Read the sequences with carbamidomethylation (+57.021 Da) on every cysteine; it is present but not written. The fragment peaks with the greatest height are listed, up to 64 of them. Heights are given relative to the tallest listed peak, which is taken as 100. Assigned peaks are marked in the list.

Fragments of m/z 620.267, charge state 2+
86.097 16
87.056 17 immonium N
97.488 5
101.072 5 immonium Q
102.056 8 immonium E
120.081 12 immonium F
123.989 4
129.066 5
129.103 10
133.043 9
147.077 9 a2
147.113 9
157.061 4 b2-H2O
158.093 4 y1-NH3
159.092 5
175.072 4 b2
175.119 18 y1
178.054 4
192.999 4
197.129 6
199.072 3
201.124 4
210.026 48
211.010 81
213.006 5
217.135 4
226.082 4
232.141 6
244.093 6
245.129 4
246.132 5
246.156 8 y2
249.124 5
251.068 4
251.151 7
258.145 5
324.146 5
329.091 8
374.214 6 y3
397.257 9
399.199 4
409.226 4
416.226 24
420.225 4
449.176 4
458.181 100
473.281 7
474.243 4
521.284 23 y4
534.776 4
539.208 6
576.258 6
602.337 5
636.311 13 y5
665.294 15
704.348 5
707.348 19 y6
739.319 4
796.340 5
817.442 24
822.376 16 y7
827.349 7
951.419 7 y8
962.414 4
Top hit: SSNEDADFQAR, 99%
Monoisotopic mass: 1238.5164 Da
Explained intensity: 25%
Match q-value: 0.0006
Peptide ends: one end was not made by the enzyme

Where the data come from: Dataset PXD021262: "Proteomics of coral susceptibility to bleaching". The sample: organism: Montipora capitata; material: coral tissue and skeletal matrix. Digestion was done with trypsin. Peptides were fragmented with HCD and the spectra were recorded on Q Exactive.